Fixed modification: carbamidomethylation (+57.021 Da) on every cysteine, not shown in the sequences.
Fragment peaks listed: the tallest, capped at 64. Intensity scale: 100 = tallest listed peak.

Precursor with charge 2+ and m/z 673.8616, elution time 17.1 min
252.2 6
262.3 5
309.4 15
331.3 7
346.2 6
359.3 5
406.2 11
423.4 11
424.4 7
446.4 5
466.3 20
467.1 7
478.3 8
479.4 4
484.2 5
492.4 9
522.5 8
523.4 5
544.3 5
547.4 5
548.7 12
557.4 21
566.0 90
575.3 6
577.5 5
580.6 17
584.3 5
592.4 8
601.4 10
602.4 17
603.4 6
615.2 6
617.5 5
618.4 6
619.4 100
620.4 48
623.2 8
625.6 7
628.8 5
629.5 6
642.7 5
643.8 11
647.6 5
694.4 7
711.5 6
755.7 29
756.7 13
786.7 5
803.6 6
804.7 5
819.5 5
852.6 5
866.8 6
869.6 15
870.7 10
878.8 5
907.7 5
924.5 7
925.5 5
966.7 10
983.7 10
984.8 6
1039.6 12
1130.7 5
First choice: TDFNNK[Label:13C(6)15N(2)]PVNGPK[Label:13C(6)15N(2)] 99%
PTMs: a heavy SILAC label on K6 and a heavy SILAC label on K12; Calculated monoisotopic mass: 1345.6961 Da; Intensity explained: 58%; Protein: Methylcytosine dioxygenase TET1 (Tet1, Q3URK3); Position in protein: 640-651; Species: Mus musculus; Observed mass: 1345.709 Da; Residues the ladder does not order: T1-D2, P11-K12
Annotated peaks: 252.2 y2+; 309.4 y3+; 346.2 b3-H2O+; 423.4 y4+; 478.3 b4+; 492.4 y9++; 522.5 y5+; 566.0 y10++; 575.3 b5-NH3+; 592.4 b5+; 619.4 y6+; 620.4 y6+ M+1; 711.5 b6-NH3+; 755.7 y7+; 756.7 y7+ M+1; 852.6 y8-NH3+; 869.6 y8+; 870.7 y8+ M+1; 924.5 b8+; 925.5 b8+ M+1; 966.7 y9-NH3+; 983.7 y9+; 984.8 y9+ M+1

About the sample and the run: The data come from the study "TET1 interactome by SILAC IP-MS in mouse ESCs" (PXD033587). Sample species: Mus musculus. Conditions of this sample: material: embryonic stem cells; silac mix: empty vector IP (light) vs Tet1 FLAG IP (heavy). Digestion was done with trypsin. Which instrument and fragmentation? LTQ Orbitrap Velos and CID. The fragment scans are low resolution (about ±0.5 m/z).